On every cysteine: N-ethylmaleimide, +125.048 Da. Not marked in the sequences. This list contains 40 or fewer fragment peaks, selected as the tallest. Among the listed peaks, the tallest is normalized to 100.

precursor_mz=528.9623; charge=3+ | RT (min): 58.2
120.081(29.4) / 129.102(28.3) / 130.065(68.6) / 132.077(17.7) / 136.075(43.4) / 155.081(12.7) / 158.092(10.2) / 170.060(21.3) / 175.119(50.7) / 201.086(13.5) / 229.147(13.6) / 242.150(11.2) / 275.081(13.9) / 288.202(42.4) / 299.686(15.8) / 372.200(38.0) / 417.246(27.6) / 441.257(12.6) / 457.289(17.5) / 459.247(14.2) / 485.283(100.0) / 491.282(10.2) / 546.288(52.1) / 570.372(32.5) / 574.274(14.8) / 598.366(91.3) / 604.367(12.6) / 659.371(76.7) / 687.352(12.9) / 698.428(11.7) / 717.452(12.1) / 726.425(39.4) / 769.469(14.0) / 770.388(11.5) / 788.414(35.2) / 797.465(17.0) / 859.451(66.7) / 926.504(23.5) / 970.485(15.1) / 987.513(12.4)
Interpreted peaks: 175.119 = y1 +R; 288.202 = y2 +L; 417.246 = y3 +E; 546.288 = y4 +E; 659.371 = y5 +L; 788.414 = y6 +E; 859.451 = y7 +A; 987.513 = y8 +Q; 372.200 = b3 +RNT; 485.283 = b4 +L; 598.366 = b5 +L; 299.686 = b5++; 726.425 = b6 +Q; 797.465 = b7 +A; 926.504 = b8 +E; 158.092 = y1-NH3; 970.485 = y8-NH3; 457.289 = a4; 570.372 = a5; 698.428 = a6; 769.469 = a7; 201.086 = int. AE; 242.150 = int. LQ
Call: RNTLLQAELEELR [0.99]
Modified residues: none
Formula: C67H117N21O23
Precursor error: +1.2 ppm

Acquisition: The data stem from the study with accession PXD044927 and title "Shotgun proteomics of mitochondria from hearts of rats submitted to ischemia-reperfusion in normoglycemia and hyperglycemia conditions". The sample was taken from Rattus norvegicus. Experimental condition: material: cardiac mitochondria; treatment: ex vivo ischemia-reperfusion; medium: hyperglycemic Krebs-Henseleit buffer. enzyme=trypsin. Source instrument: Q Exactive HF.